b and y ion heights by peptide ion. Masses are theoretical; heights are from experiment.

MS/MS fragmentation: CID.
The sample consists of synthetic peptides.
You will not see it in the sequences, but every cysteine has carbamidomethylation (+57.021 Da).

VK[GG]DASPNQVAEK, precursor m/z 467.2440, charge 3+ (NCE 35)
147.113 [2.0%] = y1
276.155 [3.0%] = y2
287.663 [1.0%] = y5(2+)
308.158 [5.0%] = b5(2+)
342.214 [2.0%] = b2
347.193 [12.0%] = y3
356.685 [3.0%] = b6(2+)
393.211 [100.0%] = y7(2+)
413.706 [5.0%] = b7(2+)
436.727 [3.0%] = y8(2+)
446.261 [11.0%] = y4
457.241 [2.0%] = b3
477.736 [4.0%] = b8(2+)
527.270 [7.0%] = b9(2+)
528.278 [3.0%] = b4
529.759 [3.0%] = y10(2+)
562.788 [2.0%] = b10(2+)
574.320 [8.0%] = y5
615.310 [43.0%] = b5
627.310 [6.0%] = b11(2+)
650.828 [3.0%] = y11(2+)
688.362 [4.0%] = y6
785.415 [6.0%] = y7

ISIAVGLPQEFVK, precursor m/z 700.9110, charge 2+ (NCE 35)
246.181 [1.0%] = y2
314.207 [2.0%] = b3
385.245 [7.0%] = b4
393.250 [3.0%] = y3
484.313 [15.0%] = b5
508.792 [2.0%] = y9(2+)
522.292 [2.0%] = y4
541.334 [6.0%] = b6
600.853 [9.0%] = y11(2+)
654.419 [12.0%] = b7
747.404 [65.0%] = y6
860.488 [19.0%] = y7
917.509 [100.0%] = y8
1008.572 [2.0%] = b10
1016.578 [22.0%] = y9
1087.615 [11.0%] = y10
1155.641 [3.0%] = b11
1254.709 [5.0%] = b12

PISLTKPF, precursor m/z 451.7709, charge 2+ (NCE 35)
211.144 [24.0%] = b2
263.139 [17.0%] = y2
298.176 [7.0%] = b3
369.231 [3.0%] = b7(2+)
391.234 [3.0%] = y3
411.260 [3.0%] = b4
492.282 [10.0%] = y4
512.308 [4.0%] = b5
605.366 [7.0%] = y5
640.403 [8.0%] = b6
692.398 [100.0%] = y6
805.482 [5.0%] = y7

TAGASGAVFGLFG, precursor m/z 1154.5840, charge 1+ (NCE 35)
516.241 [1.3%] = b7
540.282 [3.9%] = y5
615.310 [10.4%] = b8
639.350 [5.2%] = y6
710.387 [1.3%] = y7
762.378 [14.3%] = b9
767.409 [3.9%] = y8
819.400 [7.8%] = b10
854.441 [2.6%] = y9
932.484 [71.4%] = b11
982.499 [9.1%] = y11
1079.552 [100.0%] = b12

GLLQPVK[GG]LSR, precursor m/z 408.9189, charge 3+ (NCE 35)
171.113 [14.0%] = b2
175.119 [2.0%] = y1
262.151 [6.0%] = y2
284.197 [8.0%] = b3
309.190 [25.0%] = y4(2+)
358.724 [2.0%] = y5(2+)
375.235 [12.0%] = y3
425.761 [4.0%] = b7(2+)
471.280 [16.0%] = y7(2+)
482.303 [2.0%] = b8(2+)
527.822 [100.0%] = y8(2+)
608.377 [6.0%] = b6
617.373 [12.0%] = y4
716.441 [2.0%] = y5
813.494 [12.0%] = y6

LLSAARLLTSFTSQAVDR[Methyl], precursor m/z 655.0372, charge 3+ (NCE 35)
189.135 [4.0%] = y1
227.175 [7.0%] = b2
301.666 [1.0%] = y5(2+)
304.162 [18.0%] = y2
314.207 [2.0%] = b3
345.182 [5.0%] = y6(2+)
363.237 [2.0%] = b7(2+)
385.245 [4.0%] = b4
395.706 [11.0%] = y7(2+)
403.230 [66.0%] = y3
419.779 [9.0%] = b8(2+)
456.282 [5.0%] = b5
469.241 [6.0%] = y8(2+)
470.303 [9.0%] = b9(2+)
474.267 [55.0%] = y4
512.757 [8.0%] = y9(2+)
513.819 [7.0%] = b10(2+)
563.280 [20.0%] = y10(2+)
587.353 [15.0%] = b11(2+)
602.326 [29.0%] = y5
612.383 [5.0%] = b6
619.822 [9.0%] = y11(2+)
637.877 [100.0%] = b12(2+)
676.364 [2.0%] = y12(2+)
681.393 [8.0%] = b13(2+)
689.358 [55.0%] = y6
725.467 [8.0%] = b7
745.422 [28.0%] = b14(2+)
754.415 [4.0%] = y13(2+)
780.941 [61.0%] = b15(2+)
790.405 [55.0%] = y7
825.452 [6.0%] = y15(2+)
830.475 [37.0%] = b16(2+)
838.551 [22.0%] = b8
868.968 [66.0%] = y16(2+)
887.989 [11.0%] = b17(2+)
925.510 [3.0%] = y17(2+)
937.474 [7.0%] = y8
939.599 [13.0%] = b9
1024.506 [7.0%] = y9
1026.631 [8.0%] = b10
1125.553 [9.0%] = y10
1173.699 [10.0%] = b11
1274.747 [4.0%] = b12
1361.779 [2.0%] = b13

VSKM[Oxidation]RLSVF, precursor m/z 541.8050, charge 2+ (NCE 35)
166.086 [6.0%] = y1
187.108 [6.0%] = b2
265.155 [10.0%] = y2
315.203 [2.0%] = b3
352.187 [4.0%] = y3
366.215 [18.0%] = b6(2+)
409.731 [32.0%] = b7(2+)
448.755 [54.0%] = y7(2+)
459.266 [100.0%] = b8(2+)
465.271 [2.0%] = y4
492.271 [64.0%] = y8(2+)
618.339 [4.0%] = b5
621.372 [10.0%] = y5
731.423 [24.0%] = b6
768.407 [22.0%] = y6
818.455 [20.0%] = b7
896.502 [8.0%] = y7
917.524 [8.0%] = b8
983.534 [2.0%] = y8